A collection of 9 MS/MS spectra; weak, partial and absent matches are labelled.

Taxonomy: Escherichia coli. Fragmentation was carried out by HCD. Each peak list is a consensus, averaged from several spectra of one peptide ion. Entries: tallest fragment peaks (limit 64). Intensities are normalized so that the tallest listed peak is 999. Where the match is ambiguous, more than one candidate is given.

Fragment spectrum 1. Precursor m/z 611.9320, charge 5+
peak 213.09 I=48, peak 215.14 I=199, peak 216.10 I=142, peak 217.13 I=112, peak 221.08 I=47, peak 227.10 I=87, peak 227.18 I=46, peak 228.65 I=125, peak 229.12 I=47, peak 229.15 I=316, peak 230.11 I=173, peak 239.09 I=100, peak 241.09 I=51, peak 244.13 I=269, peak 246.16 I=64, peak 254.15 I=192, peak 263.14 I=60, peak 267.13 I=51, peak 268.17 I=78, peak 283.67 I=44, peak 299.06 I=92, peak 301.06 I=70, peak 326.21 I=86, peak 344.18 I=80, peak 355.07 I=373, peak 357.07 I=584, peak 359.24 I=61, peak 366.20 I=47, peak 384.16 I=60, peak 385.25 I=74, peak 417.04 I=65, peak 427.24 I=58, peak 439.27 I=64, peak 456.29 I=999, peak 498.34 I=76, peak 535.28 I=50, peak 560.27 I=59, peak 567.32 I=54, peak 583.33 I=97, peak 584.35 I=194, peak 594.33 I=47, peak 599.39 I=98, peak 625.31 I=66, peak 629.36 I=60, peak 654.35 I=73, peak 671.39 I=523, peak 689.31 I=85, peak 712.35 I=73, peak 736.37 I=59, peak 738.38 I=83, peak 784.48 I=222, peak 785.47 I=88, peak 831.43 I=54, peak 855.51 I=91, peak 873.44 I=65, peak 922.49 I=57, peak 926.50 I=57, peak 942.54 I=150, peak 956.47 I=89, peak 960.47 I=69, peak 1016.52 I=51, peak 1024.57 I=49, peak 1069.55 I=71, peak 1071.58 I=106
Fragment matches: {"246.16": "y2 +AR", "359.24": "y3 +L", "456.29": "y4 +P", "228.65": "y4++", "584.35": "y5 +Q", "671.39": "y6 +S", "784.48": "y7 +L", "855.51": "y8 +A", "942.54": "y9 +S", "1071.58": "y10 +E", "629.36": "b6", "831.43": "b8 +SD", "960.47": "b9 +E", "439.27": "y4-NH3", "567.32": "y5-NH3", "654.35": "y6-NH3", "254.15": "b3-H2O", "560.27": "internal PFISD", "689.31": "internal PFISDE", "785.47": "y7 isotope"}
Best hit: ASLPFISDELATLISQQGLESALSQPLAR 0.90
Theoretical neutral mass: 3054.6237 Da; Order not fixed by the main ion series: A1-I6, S7-D8, L10-L19, A28-R29

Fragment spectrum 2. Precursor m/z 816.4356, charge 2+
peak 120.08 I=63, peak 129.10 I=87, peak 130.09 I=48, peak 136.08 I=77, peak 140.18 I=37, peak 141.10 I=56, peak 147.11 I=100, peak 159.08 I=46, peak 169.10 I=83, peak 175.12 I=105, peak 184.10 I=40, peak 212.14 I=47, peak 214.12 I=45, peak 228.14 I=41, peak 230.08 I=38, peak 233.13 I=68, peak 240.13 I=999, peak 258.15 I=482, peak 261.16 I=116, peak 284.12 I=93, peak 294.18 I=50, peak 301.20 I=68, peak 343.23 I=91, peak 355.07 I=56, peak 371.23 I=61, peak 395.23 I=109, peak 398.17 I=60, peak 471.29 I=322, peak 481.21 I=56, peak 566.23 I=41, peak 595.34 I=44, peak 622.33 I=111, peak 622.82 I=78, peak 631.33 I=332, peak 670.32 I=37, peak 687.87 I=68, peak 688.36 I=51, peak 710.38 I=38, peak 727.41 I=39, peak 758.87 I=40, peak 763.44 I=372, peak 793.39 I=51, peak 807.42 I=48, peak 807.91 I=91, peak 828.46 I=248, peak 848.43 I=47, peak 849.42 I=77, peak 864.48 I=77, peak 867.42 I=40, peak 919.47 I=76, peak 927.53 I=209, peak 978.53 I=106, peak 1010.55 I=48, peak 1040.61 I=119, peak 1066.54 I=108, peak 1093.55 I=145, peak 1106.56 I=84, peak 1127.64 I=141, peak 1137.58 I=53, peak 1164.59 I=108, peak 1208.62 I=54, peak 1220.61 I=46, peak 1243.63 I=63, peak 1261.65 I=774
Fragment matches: {"147.11": "y1 +K", "294.18": "y2 +F", "395.23": "y3 +T", "595.34": "y5 +TV", "763.44": "y7 +PA", "864.48": "y8 +T", "978.53": "y9 +N", "1093.55": "y10 +D", "1164.59": "y11 +A", "1261.65": "y12 +P", "631.33": "y12++", "687.87": "y13++ +L", "159.08": "b2 +AS", "258.15": "b3 +V", "371.23": "b4 +L", "129.10": "y1-H2O", "130.09": "y1-NH3", "1243.63": "y12-H2O", "622.33": "y12-H2O++", "622.82": "y12-NH3++", "240.13": "b3-H2O", "1220.61": "b13-NH3", "343.23": "a4", "141.10": "internal PA-CO", "169.10": "internal PA", "230.08": "internal DN", "284.12": "internal PAD", "398.17": "internal PADN", "120.08": "imm(F)", "688.36": "y13++ isotope"}
Best hit: ASVLPADNTPATVTFK 0.99
Theoretical neutral mass: 1630.8566 Da; Order not fixed by the main ion series: A1-S2, P10-A11, T12-V13

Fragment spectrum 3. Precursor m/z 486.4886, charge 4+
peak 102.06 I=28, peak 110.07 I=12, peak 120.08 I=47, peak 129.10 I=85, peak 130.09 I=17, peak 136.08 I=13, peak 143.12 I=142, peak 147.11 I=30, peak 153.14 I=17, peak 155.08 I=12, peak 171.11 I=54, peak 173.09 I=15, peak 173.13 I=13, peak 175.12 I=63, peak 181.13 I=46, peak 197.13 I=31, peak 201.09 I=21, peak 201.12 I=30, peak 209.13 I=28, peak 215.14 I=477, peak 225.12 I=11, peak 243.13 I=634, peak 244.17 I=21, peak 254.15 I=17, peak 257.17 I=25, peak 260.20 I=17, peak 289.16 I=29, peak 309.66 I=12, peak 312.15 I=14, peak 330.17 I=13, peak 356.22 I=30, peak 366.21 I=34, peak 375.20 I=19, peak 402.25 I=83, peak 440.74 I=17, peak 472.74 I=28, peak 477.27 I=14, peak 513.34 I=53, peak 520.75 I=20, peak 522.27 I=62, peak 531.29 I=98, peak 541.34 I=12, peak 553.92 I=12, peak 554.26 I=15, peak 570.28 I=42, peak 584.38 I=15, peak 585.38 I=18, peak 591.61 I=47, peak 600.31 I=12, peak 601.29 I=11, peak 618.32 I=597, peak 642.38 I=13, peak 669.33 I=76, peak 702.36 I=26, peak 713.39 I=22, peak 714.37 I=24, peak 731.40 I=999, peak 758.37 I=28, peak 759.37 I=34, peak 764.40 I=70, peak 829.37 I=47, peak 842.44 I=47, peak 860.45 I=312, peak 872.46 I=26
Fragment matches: {"175.12": "y1 +R", "375.20": "y3 +AE", "522.27": "y4 +F", "669.33": "y5 +F", "472.74": "y7++ +M[Oxidation]K", "553.92": "y13+++", "591.61": "y14+++ +L", "171.11": "b2 +AV", "440.74": "y7-CH4SO++", "143.12": "a2", "102.06": "imm(E)", "120.08": "imm(F)", "554.26": "y13+++ isotope"}
Best hit: AVLEERADDM[Oxidation]KFFAER 0.90
Theoretical neutral mass: 1941.9255 Da; Order not fixed by the main ion series: A1-V2, E4-D9, M10-K11, A14-E15

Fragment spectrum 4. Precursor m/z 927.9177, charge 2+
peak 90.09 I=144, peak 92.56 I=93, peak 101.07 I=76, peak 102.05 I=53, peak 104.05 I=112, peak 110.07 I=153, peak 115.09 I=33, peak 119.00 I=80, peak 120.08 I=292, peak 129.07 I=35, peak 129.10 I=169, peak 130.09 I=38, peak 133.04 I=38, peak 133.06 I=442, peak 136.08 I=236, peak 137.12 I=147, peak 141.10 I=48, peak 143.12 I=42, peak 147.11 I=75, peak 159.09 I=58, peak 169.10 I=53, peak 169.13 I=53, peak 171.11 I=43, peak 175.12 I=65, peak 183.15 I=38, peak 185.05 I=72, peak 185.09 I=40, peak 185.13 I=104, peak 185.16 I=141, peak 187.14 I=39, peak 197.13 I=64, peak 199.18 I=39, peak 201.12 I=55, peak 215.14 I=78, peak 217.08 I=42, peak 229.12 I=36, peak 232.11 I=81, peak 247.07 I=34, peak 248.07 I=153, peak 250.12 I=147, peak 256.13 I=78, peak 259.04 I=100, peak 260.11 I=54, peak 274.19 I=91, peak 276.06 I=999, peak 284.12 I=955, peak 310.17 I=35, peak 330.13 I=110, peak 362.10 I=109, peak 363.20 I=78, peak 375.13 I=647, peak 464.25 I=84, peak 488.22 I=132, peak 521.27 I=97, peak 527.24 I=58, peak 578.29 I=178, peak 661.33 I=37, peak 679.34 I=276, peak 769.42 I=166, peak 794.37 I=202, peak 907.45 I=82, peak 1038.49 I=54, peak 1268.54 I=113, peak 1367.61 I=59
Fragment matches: {"147.11": "y1 +K", "250.12": "y2 +C", "363.20": "y3 +L", "464.25": "y4 +T", "521.27": "y5 +G", "578.29": "y6 +G", "679.34": "y7 +T", "794.37": "y8 +D", "907.45": "y9 +I", "1038.49": "y10 +M", "1268.54": "y12 +DD", "1367.61": "y13 +V", "276.06": "b2 +DC[Carbamidomethyl]", "375.13": "b3 +V", "488.22": "b4 +L", "129.10": "y1-H2O", "130.09": "y1-NH3", "232.11": "y2-H2O", "661.33": "y7-H2O", "248.07": "a2", "187.14": "internal TL-CO", "197.13": "internal TL-H2O", "201.12": "internal ID-CO", "215.14": "internal TL", "217.08": "internal DT", "229.12": "internal ID", "247.07": "internal DM", "260.11": "internal C[Carbamidomethyl]V", "330.13": "internal VDD", "362.10": "internal DDM", "104.05": "imm(M)", "133.04": "imm(C(cam))"}
Best hit: DC[Carbamidomethyl]VLVDDMIDTGGTLCK 0.99
Theoretical neutral mass: 1853.8209 Da; Order not fixed by the main ion series: D1-C2

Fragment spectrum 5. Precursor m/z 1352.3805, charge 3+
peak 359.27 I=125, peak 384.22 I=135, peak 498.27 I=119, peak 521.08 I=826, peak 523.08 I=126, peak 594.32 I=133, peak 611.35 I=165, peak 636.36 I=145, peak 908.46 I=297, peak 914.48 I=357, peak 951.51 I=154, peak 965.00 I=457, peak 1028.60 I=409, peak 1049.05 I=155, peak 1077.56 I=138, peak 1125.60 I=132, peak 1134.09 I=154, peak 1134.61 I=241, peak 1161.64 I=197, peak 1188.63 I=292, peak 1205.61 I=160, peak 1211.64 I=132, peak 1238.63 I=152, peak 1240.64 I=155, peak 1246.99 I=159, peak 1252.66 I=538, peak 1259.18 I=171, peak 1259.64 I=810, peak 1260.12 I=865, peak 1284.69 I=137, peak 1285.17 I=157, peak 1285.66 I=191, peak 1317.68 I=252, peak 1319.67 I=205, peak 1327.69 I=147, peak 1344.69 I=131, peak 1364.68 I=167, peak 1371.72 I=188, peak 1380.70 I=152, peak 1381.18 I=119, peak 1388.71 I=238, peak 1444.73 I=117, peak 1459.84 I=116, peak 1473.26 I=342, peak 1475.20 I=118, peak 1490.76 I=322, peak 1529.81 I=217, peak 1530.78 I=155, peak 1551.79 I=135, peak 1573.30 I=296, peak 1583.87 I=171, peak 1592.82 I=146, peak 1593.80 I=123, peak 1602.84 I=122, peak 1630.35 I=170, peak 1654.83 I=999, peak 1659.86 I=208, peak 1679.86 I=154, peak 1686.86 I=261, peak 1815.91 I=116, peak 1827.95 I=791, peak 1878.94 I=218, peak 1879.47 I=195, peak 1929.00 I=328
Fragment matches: {"359.27": "y3 +VLK", "1028.60": "y9", "1188.63": "y10 +C[Carbamidomethyl]", "1317.68": "y11 +E", "1388.71": "y12 +A", "1602.84": "y14 +IT", "1659.86": "y15 +G", "1827.95": "y17 +PA", "914.48": "y17++", "1327.69": "y24++", "1444.73": "y26++ +FS", "1573.30": "y29++ +SLG", "1686.86": "y31++ +NL", "1049.05": "b20-H2O++"}
Best hit: AVKGN[Deamidated]VINLSLGFSHPVDHQLPAGITAEC[Carbamidomethyl]PTQTEIVLK 0.75; else AVKGNVIN[Deamidated]LSLGFSHPVDHQLPAGITAEC[Carbamidomethyl]PTQTEIVLK 0.15
The peaks do not settle the modification site.

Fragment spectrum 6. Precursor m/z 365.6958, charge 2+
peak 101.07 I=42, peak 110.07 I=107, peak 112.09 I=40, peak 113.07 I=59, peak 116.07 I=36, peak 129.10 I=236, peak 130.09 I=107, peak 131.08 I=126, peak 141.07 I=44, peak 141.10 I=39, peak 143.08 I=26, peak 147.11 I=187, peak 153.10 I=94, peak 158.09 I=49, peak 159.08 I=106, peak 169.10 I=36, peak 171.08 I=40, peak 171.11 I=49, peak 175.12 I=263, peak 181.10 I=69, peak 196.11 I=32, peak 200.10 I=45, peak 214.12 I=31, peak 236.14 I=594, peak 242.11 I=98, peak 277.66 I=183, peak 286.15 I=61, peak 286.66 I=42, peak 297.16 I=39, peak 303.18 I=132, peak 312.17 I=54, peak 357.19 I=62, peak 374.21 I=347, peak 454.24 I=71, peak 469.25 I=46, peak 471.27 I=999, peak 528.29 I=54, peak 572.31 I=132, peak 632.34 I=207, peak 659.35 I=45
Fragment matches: {"175.12": "y1 +R", "303.18": "y2 +Q", "374.21": "y3 +A", "471.27": "y4 +P", "236.14": "y4++", "572.31": "y5 +T", "286.66": "y5++", "659.35": "y6 +S", "159.08": "b2 +AS", "158.09": "y1-NH3", "286.15": "y2-NH3", "454.24": "y4-NH3", "277.66": "y5-H2O++", "141.07": "b2-H2O", "242.11": "b3-H2O", "131.08": "a2", "141.10": "internal PA-CO", "169.10": "internal PA", "200.10": "internal AQ", "297.16": "internal PAQ", "101.07": "imm(Q)", "112.09": "imm(R-NH3)"}
Best hit: ASTPAQR 0.98
Theoretical neutral mass: 729.3770 Da; Order not fixed by the main ion series: none

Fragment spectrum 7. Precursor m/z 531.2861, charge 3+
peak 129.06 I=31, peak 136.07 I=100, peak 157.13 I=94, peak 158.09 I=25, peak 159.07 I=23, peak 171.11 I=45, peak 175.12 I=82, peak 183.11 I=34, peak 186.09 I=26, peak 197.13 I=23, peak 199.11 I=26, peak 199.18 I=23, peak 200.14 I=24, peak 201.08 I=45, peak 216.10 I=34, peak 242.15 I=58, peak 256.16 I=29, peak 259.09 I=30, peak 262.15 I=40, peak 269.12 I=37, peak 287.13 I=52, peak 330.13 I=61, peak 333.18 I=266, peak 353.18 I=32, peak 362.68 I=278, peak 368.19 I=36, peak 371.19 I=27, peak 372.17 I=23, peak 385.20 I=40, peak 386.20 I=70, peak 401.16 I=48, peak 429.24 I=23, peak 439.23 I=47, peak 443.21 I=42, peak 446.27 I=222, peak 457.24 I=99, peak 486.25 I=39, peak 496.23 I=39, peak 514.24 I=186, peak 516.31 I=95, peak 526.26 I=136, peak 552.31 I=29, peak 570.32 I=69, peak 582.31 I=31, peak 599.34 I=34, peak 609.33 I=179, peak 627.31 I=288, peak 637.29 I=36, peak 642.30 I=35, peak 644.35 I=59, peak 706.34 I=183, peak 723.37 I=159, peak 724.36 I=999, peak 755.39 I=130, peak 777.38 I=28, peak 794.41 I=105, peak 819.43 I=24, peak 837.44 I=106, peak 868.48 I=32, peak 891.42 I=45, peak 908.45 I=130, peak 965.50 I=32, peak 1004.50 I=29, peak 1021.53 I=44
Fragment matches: {"175.12": "y1 +R", "262.15": "y2 +S", "333.18": "y3 +A", "446.27": "y4 +I", "609.33": "y5 +Y", "723.37": "y6 +N", "794.41": "y7 +A", "159.07": "b2 +AS", "287.13": "b3 +Q", "386.20": "b4 +V", "457.24": "b5 +A", "570.32": "b6 +I", "158.09": "y1-NH3", "429.24": "y4-NH3", "706.34": "y6-NH3", "777.38": "y7-NH3", "891.42": "y8-H2O", "1004.50": "y9-H2O", "644.35": "y12-H2O++", "269.12": "b3-H2O", "368.19": "b4-H2O", "439.23": "b5-H2O", "552.31": "b6-H2O", "965.50": "b10-H2O", "136.07": "imm(Y)"}
Best hit: ASQVAILN[Deamidated]ANYIASR 0.95
Theoretical neutral mass: 1590.8366 Da; Order not fixed by the main ion series: A1-S2, L7-N8

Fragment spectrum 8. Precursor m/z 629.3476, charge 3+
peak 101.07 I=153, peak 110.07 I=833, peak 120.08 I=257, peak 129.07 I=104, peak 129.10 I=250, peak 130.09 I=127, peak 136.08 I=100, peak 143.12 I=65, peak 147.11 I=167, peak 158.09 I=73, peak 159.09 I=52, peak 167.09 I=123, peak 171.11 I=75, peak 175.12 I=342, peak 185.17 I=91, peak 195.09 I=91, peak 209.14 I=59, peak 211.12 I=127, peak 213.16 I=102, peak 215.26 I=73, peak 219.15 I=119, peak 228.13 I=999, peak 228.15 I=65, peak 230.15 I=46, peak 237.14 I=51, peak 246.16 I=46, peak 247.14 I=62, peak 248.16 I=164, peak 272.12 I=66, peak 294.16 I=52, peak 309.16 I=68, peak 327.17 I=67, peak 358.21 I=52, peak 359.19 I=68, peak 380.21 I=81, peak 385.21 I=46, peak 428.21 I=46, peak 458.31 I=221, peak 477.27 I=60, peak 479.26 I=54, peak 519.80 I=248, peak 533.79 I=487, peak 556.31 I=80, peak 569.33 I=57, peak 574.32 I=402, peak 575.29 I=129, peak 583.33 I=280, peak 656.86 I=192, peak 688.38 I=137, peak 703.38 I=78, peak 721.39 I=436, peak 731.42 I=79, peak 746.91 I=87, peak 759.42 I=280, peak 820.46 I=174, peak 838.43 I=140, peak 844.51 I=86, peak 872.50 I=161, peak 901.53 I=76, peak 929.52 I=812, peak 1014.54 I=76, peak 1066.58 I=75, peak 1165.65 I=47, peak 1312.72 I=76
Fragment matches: {"147.11": "y1 +K", "248.16": "y2 +T", "477.27": "y4 +TQ", "574.32": "y5 +P", "721.39": "y6 +F", "820.46": "y7 +V", "479.26": "y8++ +H", "1014.54": "y9 +G", "228.15": "b2 +AR", "575.29": "b5 +PSY", "688.38": "b6 +I", "759.42": "b7 +A", "380.21": "b7++", "872.50": "b8 +L", "929.52": "b9 +G", "1066.58": "b10 +H", "533.79": "b10++", "1165.65": "b11 +V", "583.33": "b11++", "1312.72": "b12 +F", "656.86": "b12++", "129.10": "y1-H2O", "130.09": "y1-NH3", "230.15": "y2-H2O", "358.21": "y3-H2O", "359.19": "y3-NH3", "556.31": "y5-H2O", "703.38": "y6-H2O", "211.12": "b2-NH3", "746.91": "b14-H2O++", "731.42": "a7", "844.51": "a8", "901.53": "a9", "143.12": "internal LG-CO", "167.09": "internal GH-CO", "171.11": "internal LG", "195.09": "internal GH", "209.14": "internal HV-CO", "219.15": "internal VF-CO", "237.14": "internal HV", "247.14": "internal VF", "294.16": "internal GHV", "309.16": "internal PTQ-H2O", "327.17": "internal PTQ", "428.21": "internal PTQT", "101.07": "imm(Q)", "110.07": "imm(H)", "120.08": "imm(F)", "136.08": "imm(Y)"}
Best hit: ARPSYIALGHVFPTQTK 0.99
Theoretical neutral mass: 1885.0210 Da; Order not fixed by the main ion series: A1-R2, P3-Y5, T14-Q15

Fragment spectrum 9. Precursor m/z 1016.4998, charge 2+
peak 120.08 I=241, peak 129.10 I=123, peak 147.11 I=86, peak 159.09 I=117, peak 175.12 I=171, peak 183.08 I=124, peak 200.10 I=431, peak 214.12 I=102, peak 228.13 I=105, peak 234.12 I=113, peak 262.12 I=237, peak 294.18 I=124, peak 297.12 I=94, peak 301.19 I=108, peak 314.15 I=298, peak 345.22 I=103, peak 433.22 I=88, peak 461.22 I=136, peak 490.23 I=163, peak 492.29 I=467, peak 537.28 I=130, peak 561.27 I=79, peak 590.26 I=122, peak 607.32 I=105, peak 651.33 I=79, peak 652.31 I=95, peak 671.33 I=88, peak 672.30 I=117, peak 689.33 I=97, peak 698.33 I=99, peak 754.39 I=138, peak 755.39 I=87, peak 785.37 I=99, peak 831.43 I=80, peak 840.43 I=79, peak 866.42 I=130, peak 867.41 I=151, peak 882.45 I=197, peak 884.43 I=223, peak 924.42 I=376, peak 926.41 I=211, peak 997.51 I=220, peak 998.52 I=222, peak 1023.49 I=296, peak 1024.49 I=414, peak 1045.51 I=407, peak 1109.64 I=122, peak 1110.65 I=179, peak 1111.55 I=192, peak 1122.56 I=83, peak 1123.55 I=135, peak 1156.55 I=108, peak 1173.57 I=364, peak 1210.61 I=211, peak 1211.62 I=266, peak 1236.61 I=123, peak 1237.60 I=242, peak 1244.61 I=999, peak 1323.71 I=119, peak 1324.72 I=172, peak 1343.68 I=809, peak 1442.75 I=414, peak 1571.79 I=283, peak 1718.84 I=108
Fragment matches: {"175.12": "y1 +R", "345.22": "y3 +GL", "492.29": "y4 +F", "607.32": "y5 +D", "754.39": "y6 +F", "882.45": "y7 +Q", "1045.51": "y8 +Y", "1173.57": "y9 +Q", "1244.61": "y10 +A", "1343.68": "y11 +V", "1442.75": "y12 +V", "1571.79": "y13 +E", "1718.84": "y14 +F", "200.10": "b2 +AQ", "314.15": "b3 +N", "461.22": "b4 +F", "590.26": "b5 +E", "689.33": "b6 +V", "1156.55": "y9-NH3", "183.08": "b2-NH3", "297.12": "b3-NH3", "672.30": "b6-NH3", "433.22": "a4", "234.12": "internal NF-CO", "262.12": "internal NF", "490.23": "internal NFEV", "120.08": "imm(F)", "755.39": "y6 isotope"}
Best hit: AQNFEVVAQYQFDFGLR 0.99
Theoretical neutral mass: 2030.9850 Da; Order not fixed by the main ion series: A1-Q2, G15-L16